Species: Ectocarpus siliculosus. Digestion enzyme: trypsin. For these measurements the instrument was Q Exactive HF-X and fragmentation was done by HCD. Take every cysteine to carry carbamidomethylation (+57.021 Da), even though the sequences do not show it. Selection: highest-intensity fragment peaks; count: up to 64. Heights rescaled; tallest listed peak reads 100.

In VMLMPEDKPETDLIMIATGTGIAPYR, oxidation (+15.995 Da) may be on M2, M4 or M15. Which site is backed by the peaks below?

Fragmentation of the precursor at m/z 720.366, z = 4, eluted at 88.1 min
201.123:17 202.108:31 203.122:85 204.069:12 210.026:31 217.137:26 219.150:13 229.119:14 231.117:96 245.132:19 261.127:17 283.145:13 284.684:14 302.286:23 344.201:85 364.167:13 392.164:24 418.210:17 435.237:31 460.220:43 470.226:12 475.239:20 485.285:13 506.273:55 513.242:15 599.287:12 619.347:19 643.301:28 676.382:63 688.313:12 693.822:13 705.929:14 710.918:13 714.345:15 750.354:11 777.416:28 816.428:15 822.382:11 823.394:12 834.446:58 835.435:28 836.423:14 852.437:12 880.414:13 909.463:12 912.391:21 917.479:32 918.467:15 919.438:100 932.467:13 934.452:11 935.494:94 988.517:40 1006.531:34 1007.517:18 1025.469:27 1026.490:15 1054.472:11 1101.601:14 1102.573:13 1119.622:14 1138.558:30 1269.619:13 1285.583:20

The assignment to M15 agrees with b4 at 475.239, b12 2+ at 693.822 and b13 2+ at 750.354, while the assignment to M4 does not. Localization to M15 is in line with b2 at 231.117, b3 at 344.201 and b4 at 475.239; localization to M2 is not. The site of modification is M15; the peptide is VMLMPEDKPETDLIM(ox)IATGTGIAPYR.

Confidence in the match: 98%
Ions assigned: [(435.237, "y3"), (506.273, "y4"), (619.347, "y5"), (676.382, "y6"), (777.416, "y7"), (834.446, "y8"), (935.494, "y9"), (1006.531, "y10"), (1119.622, "y11"), (231.117, "b2"), (344.201, "b3"), (475.239, "b4"), (693.822, "b12 2+"), (750.354, "b13 2+"), (880.414, "b15 2+"), (418.210, "y3-NH3"), (816.428, "y8-H2O"), (917.479, "y9-H2O"), (918.467, "y9-NH3"), (988.517, "y10-H2O"), (1101.601, "y11-H2O"), (1102.573, "y11-NH3"), (203.122, "a2"), (201.123, "DL-CO internal"), (217.137, "ML-CO internal"), (229.119, "DL internal"), (245.132, "ML internal"), (261.127, "IM(ox) internal"), (470.226, "PEDK internal")]